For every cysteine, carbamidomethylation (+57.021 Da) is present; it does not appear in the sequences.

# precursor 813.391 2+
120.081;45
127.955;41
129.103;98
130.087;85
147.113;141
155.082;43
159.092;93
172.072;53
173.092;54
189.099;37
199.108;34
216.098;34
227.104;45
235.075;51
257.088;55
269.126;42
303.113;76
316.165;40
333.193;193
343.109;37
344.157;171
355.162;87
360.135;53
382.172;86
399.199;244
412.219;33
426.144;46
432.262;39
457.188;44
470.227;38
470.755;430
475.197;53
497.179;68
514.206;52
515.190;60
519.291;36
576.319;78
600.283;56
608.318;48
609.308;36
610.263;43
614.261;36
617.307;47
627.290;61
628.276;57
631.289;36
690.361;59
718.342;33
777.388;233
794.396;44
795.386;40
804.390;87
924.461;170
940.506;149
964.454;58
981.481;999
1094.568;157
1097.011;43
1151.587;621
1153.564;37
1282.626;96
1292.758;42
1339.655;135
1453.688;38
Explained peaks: 147.113: y1+, 333.193: y2+, 432.262: y3+, 519.291: y4+, 576.319: y5+, 690.361: y6+, 777.388: y7+, 924.461: y8+, 981.481: y9+, 1094.568: y10+, 1151.587: y11+, 1282.626: y12+, 1339.655: y13+, 1453.688: y14+, 173.092: b2+, 344.157: b4+, 475.197: b5+, 129.103: y1-H2O+, 130.087: y1-NH3+, 316.165: y2-NH3+, 964.454: y9-NH3+, 718.342: y14-H2O++, 155.082: b2-H2O+, 269.126: b3-H2O+, 457.188: b5-H2O+, 514.206: b6-H2O+, 515.190: b6-NH3+, 627.290: b7-H2O+, 628.276: b7-NH3+, 804.390: precursor-H2O++, 172.072: internal NG, 216.098: internal TN, 303.113: internal NGM, 360.135: internal NGMG, 120.081: Imm-F, 159.092: Imm-W
Assignment: ATNGMGIGFSNGSVWK
Estimated confidence: confident, 99%
Competing matches: none close
Mods: none; Elemental formula: C71H108N20O22S; Calculated monoisotopic mass: 1624.7668 Da; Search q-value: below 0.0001; Protein: Cytochrome P450 2C54 (Cyp2c54, Q6XVG2); Protein's organism: Mus musculus; Neutral mass: 1624.767 Da; Order not fixed by the main ion series: A1-T2

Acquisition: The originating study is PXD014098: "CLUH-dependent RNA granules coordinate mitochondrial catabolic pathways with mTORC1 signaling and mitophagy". The sample was obtained from Mus musculus. Sample details: material: primary hepatocytes; genotype: liver-specific Cluh knockout. Proteins were subjected to digestion with trypsin. Fragmentation: HCD; instrument: Q Exactive.